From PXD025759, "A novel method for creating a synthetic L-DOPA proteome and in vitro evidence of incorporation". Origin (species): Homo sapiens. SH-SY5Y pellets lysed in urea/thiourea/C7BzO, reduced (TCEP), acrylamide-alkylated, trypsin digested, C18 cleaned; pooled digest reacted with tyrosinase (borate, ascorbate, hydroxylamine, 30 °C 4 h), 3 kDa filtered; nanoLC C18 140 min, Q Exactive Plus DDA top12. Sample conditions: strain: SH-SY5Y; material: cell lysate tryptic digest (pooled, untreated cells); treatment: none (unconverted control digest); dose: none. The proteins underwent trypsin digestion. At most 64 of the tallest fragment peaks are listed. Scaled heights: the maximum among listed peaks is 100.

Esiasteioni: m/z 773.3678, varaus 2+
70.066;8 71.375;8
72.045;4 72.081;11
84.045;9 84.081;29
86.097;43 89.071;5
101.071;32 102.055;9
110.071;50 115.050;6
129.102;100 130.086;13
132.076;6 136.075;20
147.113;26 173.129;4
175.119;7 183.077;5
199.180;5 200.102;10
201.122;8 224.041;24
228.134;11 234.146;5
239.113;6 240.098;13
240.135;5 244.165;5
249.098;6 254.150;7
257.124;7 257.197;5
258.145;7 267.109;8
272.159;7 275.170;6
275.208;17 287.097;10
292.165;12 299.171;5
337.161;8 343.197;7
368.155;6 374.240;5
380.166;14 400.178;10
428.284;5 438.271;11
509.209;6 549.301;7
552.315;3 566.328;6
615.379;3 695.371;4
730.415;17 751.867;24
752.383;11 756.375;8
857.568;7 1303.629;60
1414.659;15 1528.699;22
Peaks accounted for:
147.11  y1 +K
275.21  y2 +K
438.27  y3 +Y
566.33  y4 +Q
695.37  y5 +E
1303.63  y10
115.05  b1 +[Carbamyl]-A
380.17  b3 +QH
509.21  b4 +E
129.10  y1-H2O
130.09  y1-NH3
257.20  y2-H2O
549.30  y4-NH3
1414.66  y11-NH3
72.08  immonium V
84.05  immonium E-H2O
84.08  immonium K-NH3
101.07  immonium Q
102.06  immonium E
110.07  immonium H
136.08  immonium Y
Possible identities:
1. [Carbamyl]-AQHEDQVEQYKK, 85%
PTMs: carbamylation on the N-terminus
Calculated monoisotopic mass: 1544.7219 Da
Cleavages seen: 9 of 11
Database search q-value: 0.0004
Organism: Homo sapiens